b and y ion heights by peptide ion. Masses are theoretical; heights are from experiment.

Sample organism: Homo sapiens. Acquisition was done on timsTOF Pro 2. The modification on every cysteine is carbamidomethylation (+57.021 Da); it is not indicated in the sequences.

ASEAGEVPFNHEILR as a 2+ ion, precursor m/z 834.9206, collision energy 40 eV
288.119	57	b3
288.203	52	y2
359.156	58	b4
401.287	75	y3
416.178	42	b5
530.330	36	y4
545.220	43	b6
644.289	66	b7
667.389	55	y5
781.432	38	y6
888.410	21	b9
1002.453	51	b10
1025.553	100	y8
1124.621	42	y9
1253.664	29	y10
1268.554	24	b12
1310.685	42	y11
1381.722	21	y12

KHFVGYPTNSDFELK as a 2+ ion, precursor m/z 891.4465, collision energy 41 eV
266.161	60	b2
413.230	34	b3
569.319	84	b5
651.335	70	y5
829.436	53	b7
1044.526	58	b9
1050.510	70	y9
1270.595	32	y11
1369.663	100	y12
1516.732	58	y13

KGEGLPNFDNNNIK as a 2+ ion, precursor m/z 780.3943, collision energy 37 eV
260.197	75	y2
372.188	63	b4
485.272	98	b5
582.325	70	b6
602.326	100	y5
717.353	95	y6
864.421	47	y7
1072.506	40	b10
1075.517	83	y9
1186.549	65	b11
1300.592	68	b12
1413.676	74	b13
1431.686	71	y13

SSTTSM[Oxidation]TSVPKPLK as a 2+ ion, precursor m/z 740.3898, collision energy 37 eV
357.250	62	y3
377.167	85	b4
485.345	100	y4
582.397	95	y5
611.234	56	b6
681.466	87	y6
768.498	40	y7
869.545	67	y8
898.382	77	b9
1016.581	40	y9
1103.613	17	y10
1123.530	61	b11
1204.661	32	y11

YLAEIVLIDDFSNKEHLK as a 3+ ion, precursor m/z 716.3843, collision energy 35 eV
277.155	40	b2
348.192	60	b3
477.234	78	b4
526.298	55	y4
616.799	96	y10²⁺
673.341	84	y11²⁺
729.883	78	y12²⁺
768.436	100	y6
779.417	86	y13²⁺
802.471	19	b7
811.427	6	b14²⁺
835.959	54	y14²⁺
900.481	53	y15²⁺
935.999	63	y16²⁺
944.478	33	b16²⁺
992.541	95	y17²⁺
1232.591	36	y10

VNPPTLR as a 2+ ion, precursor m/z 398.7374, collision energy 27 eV
389.251	45	y3
408.224	30	b4
486.303	100	y4
583.356	59	y5
697.399	60	y6

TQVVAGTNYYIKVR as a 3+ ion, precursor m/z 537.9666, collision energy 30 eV
230.114	38	b2
274.187	66	y2
329.182	34	b3
402.282	55	y3
528.795	100	y8²⁺
592.825	81	y10²⁺
642.359	67	y11²⁺
691.893	87	y12²⁺
841.493	33	y6
955.536	32	y7
1056.584	35	y8
1113.605	39	y9

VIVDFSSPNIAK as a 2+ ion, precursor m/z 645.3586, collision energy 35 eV
213.160	48	b2
218.150	29	y2
312.228	24	b3
427.255	20	b4
542.330	43	y5
574.324	24	b5
629.362	32	y6
716.394	26	y7
845.440	18	b8
863.462	38	y8
978.489	65	y9
1072.567	18	b10
1077.557	100	y10
1190.642	24	y11

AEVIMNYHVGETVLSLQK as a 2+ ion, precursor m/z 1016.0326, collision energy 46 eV
201.087	60	b2
300.155	100	b3
475.287	76	y4
544.280	58	b5
588.372	40	y5
658.323	84	b6
788.488	61	y7
821.386	6	b7
917.530	87	y8
958.445	38	b8
974.552	50	y9
1057.514	48	b9
1073.620	76	y10
1210.679	27	y11
1373.742	55	y12
1443.694	61	b13
1487.785	51	y13
1556.778	46	b14

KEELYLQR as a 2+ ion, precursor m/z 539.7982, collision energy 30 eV
387.187	68	b3
416.262	96	y3
579.325	88	y4
663.335	51	b5
692.409	100	y5
821.452	81	y6
950.494	52	y7

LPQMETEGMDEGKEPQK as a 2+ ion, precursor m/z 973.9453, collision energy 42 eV
372.224	21	y3
501.267	44	y4
686.383	100	y6
1061.493	44	y9
1132.465	65	b10
1348.605	72	y12

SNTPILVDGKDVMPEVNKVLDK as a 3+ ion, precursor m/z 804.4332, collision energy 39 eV
202.082	20	b2
262.140	11	y2
303.130	28	b3
375.224	14	y3
400.183	7	b4
408.253	14	y7²⁺
472.774	20	y8²⁺
474.292	13	y4
513.267	1	b5
513.285	29	b10²⁺
521.301	100	y9²⁺
570.798	18	b11²⁺
586.821	13	y10²⁺
602.387	12	y5
620.333	16	b12²⁺
626.351	13	b6
636.355	9	y11²⁺
685.853	10	b13²⁺
693.869	16	y12²⁺
716.430	21	y6
725.419	18	b7
734.379	14	b14²⁺
786.427	35	y14²⁺
798.901	15	b15²⁺
815.499	7	y7
840.446	12	b8
843.940	34	y15²⁺
848.435	16	b16²⁺
893.474	40	y16²⁺
897.468	1	b9
944.541	13	y8
950.016	42	y17²⁺
1006.558	12	y18²⁺
1025.563	5	b10
1041.594	50	y9
1055.085	94	y19²⁺
1105.609	21	y20²⁺
1133.093	14	b21²⁺
1140.589	8	b11
1172.634	14	y10
1239.658	10	b12
1271.703	6	y11
1370.698	17	b13
1386.730	14	y12
1571.846	7	y14

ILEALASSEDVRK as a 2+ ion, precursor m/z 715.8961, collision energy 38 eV
356.218	70	b3
402.282	42	y3
427.255	64	b4
517.309	25	y4
540.339	71	b5
611.376	100	b6
646.352	42	y5
698.408	45	b7
733.384	62	y6
820.416	74	y7
891.453	76	y8
1004.537	43	y9
1075.574	55	y10
1204.617	14	y11
1317.701	58	y12